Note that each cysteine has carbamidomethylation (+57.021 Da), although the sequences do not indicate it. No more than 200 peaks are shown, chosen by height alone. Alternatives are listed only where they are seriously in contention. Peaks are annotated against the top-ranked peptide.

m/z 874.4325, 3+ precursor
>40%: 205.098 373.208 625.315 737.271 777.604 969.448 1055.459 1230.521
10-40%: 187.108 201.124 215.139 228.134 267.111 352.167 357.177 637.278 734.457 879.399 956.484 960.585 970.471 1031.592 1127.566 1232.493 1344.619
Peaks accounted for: y3++ = 187.108, b2 = 201.124, internal LEN = 357.177, y3 = 373.208, b7 = 734.457, b17-NH3++ = 970.471, b10 = 1031.592
Candidate peptides: {"SILGHILPEAM[Oxidation]VCYLENYEPEK": "60%", "none of these": "40%"}

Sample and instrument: The sample was taken from Mus musculus. Recorded for this sample: strain: GAN-KP gastric cancer cells; material: extracellular vesicles from conditioned medium. enzyme=trypsin. MS instrument: Q Exactive.